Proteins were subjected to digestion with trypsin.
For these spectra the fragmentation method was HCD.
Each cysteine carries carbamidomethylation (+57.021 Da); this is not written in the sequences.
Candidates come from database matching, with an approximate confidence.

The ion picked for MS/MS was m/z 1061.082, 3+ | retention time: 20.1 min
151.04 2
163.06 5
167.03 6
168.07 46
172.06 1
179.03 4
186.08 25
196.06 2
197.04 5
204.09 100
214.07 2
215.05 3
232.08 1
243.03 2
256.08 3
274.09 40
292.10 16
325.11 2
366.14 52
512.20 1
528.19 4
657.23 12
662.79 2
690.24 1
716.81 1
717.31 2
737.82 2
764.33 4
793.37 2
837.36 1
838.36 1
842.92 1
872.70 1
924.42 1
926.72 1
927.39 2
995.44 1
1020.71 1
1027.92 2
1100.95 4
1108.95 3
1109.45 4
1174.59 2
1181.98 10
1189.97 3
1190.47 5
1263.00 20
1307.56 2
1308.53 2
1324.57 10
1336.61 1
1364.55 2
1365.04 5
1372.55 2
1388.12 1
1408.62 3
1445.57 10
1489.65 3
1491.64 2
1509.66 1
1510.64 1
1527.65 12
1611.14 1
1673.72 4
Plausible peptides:
  N(HexNAc3Hex5Fuc1NeuAc1)GSAAMCHFTTK [fairly confident]
Calculated mass: 3180.2256 Da; Matched intensity: 72%; Cleavages seen: 3 of 11; Precursor neutral mass: 3180.224 Da; Order not fixed by the main ion series: N1-A4, C7-K12
Annotated peaks: HexNAc-2H2O oxonium = 168.07 | HexNAc-H2O oxonium = 186.08 | HexNAc oxonium = 204.09 | NeuAc-H2O oxonium = 274.09 | NeuAc oxonium = 292.10 | HexHexNAc oxonium = 366.14 | HexHexNAcFuc oxonium = 512.20 | Hex2HexNAc oxonium = 528.19 | HexHexNAcNeuAc oxonium = 657.23 | Y0^2 = 662.79 | Y1^2 = 764.33 | y6 = 793.37 | Y1+Fuc^2 = 837.36 | y7 = 924.42 | y8 = 995.44 | Y4^2 = 1027.92 | Y5^2 = 1108.95 | Y5^2 M+1 = 1109.45 | Y0 = 1324.57 | Y1 = 1527.65 | Y1+Fuc = 1673.72